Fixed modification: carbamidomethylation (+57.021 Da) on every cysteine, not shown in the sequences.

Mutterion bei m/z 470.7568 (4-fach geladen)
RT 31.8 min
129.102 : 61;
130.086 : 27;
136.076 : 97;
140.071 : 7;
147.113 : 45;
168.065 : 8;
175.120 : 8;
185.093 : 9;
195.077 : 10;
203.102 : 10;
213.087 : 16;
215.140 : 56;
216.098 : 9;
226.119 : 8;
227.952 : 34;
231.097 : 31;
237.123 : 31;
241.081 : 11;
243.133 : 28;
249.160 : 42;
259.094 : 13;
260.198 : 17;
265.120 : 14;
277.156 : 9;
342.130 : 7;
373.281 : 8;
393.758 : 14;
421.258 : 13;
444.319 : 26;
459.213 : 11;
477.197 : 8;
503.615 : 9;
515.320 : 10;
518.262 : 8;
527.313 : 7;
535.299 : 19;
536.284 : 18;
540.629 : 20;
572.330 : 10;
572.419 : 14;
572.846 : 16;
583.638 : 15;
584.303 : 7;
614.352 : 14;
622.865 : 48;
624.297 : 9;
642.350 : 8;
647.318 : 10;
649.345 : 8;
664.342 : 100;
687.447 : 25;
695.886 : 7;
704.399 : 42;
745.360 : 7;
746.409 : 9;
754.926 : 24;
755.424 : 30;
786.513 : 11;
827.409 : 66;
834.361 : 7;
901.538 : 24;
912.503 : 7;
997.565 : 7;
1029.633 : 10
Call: LEETYTNKDVDKALLK, 0.99
Modified residues: none
Calculated monoisotopic mass: 1878.9939 Da
Precursor error: +2.2 ppm
Measured neutral mass: 1878.998 Da
Annotated peaks:
129.102 : 61 "y_1-H2O";
130.086 : 27 "y_1-NH3";
136.076 : 97 "imm(Y)";
140.071 : 7 "?";
147.113 : 45 "y_1";
168.065 : 8 "?";
175.120 : 8 "?";
185.093 : 9 "?";
195.077 : 10 "?";
203.102 : 10 "int(ET-CO)";
213.087 : 16 "int(ET-H2O)";
215.140 : 56 "a_2";
216.098 : 9 "int(TN)";
226.119 : 8 "?";
227.952 : 34 "?";
231.097 : 31 "int(ET)";
237.123 : 31 "int(TY-CO)";
241.081 : 11 "int(EE-H2O)";
243.133 : 28 "b_2";
249.160 : 42 "?";
259.094 : 13 "int(EE)";
260.198 : 17 "y_2";
265.120 : 14 "int(TY)";
277.156 : 9 "?";
342.130 : 7 "?";
373.281 : 8 "y_3";
393.758 : 14 "y_7 2+";
421.258 : 13 "?";
444.319 : 26 "y_4";
459.213 : 11 "?";
477.197 : 8 "?";
503.615 : 9 "y_13 3+";
515.320 : 10 "y_9 2+";
518.262 : 8 "?";
527.313 : 7 "?";
535.299 : 19 "?";
536.284 : 18 "?";
540.629 : 20 "?";
572.330 : 10 "?";
572.419 : 14 "y_5";
572.846 : 16 "?";
583.638 : 15 "?";
584.303 : 7 "?";
614.352 : 14 "y_11-NH3 2+";
622.865 : 48 "y_11 2+";
624.297 : 9 "?";
642.350 : 8 "?";
647.318 : 10 "?";
649.345 : 8 "?";
664.342 : 100 "?";
687.447 : 25 "y_6";
695.886 : 7 "y_12-NH3 2+";
704.399 : 42 "y_12 2+";
745.360 : 7 "b_13-H2O 2+";
746.409 : 9 "y_13-NH3 2+";
754.926 : 24 "y_13 2+";
755.424 : 30 "y_13 2+ isotope";
786.513 : 11 "y_7";
827.409 : 66 "?";
834.361 : 7 "b_7-NH3";
901.538 : 24 "y_8";
912.503 : 7 "?";
997.565 : 7 "?";
1029.633 : 10 "y_9"

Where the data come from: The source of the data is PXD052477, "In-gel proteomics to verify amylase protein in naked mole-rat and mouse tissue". Organisms in this study: Mus musculus and Heterocephalus glaber. The sample: extract: in-gel tryptic digest. Digestion enzyme: trypsin. For these measurements the instrument was Orbitrap Exploris 480 and fragmentation was done by HCD.